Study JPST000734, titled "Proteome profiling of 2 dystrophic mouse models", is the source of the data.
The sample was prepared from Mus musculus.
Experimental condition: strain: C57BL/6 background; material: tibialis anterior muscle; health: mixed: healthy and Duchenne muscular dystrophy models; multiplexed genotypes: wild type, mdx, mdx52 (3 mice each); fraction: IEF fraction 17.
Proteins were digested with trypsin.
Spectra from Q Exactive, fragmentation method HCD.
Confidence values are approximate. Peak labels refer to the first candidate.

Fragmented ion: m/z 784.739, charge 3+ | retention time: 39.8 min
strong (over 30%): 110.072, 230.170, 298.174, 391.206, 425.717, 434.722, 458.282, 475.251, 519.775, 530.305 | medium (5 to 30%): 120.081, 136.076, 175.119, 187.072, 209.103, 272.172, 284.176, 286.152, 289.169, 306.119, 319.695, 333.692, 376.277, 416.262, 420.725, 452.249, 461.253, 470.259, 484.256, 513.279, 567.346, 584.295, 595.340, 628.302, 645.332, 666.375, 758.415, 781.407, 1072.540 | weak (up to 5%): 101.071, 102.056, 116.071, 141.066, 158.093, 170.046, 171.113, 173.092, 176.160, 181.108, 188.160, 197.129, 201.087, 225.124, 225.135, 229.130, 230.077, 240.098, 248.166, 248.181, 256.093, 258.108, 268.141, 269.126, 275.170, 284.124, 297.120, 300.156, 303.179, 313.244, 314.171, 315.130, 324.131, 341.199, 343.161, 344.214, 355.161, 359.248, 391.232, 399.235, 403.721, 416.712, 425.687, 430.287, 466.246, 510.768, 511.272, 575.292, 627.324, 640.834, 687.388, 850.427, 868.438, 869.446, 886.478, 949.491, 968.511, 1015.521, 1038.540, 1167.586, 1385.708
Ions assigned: Imm-Q 101.071, Imm-E 102.056, Imm-H 110.072, y1-NH3 158.093, int. VA 171.113, int. AE-CO 173.092, y1 175.119, int. HA-CO 181.108, int. AD 187.072, int. AE 201.087, int. HA 209.103, int. DN 230.077, intact tag 230.170, int. EQ-H2O 240.098, int. EQ 258.108, y2-NH3 286.152, b2-H2O(2+) 289.169, int. GEQ-H2O 297.120, b2(2+) 298.174, int. VAE 300.156, y2 303.179, int. AEL 314.171, int. GEQ 315.130, int. HAD 324.131, b3(2+) 333.692, int. IDN 343.161, b4(2+) 391.206, y3-NH3 399.235, y3 416.262, b5-H2O(2+) 425.717, a1 430.287, b5(2+) 434.722, b1 458.282, b6-H2O(2+) 475.251, b6(2+) 484.256, b7-H2O(2+) 510.768, y4-NH3 513.279, b7(2+) 519.775, y4 530.305, a2 567.346, b8-H2O(2+) 575.292, b8(2+) 584.295, b2 595.340, y5-H2O 627.324, y5-NH3 628.302, b9(2+) 640.834, y5 645.332, b3 666.375, y6 758.415, b4 781.407, b5-H2O 850.427, b5 868.438, y7-NH3 869.446, y7 886.478, b6-H2O 949.491, y8 1015.521, b7 1038.540, y9 1072.540, b8 1167.586, y12 1385.708
Candidate: [TMT6plex]-K[Succinyl]HADSVAELGEQIDNLQR (prob. 0.90)
Elemental formula: C96[13C]4H163N28[15N]O36 | Theoretical neutral mass: 2351.1920 Da | Intensity explained: 84% | Cleavages seen: 17 of 17 | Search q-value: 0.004 | Stretches of unproven order: none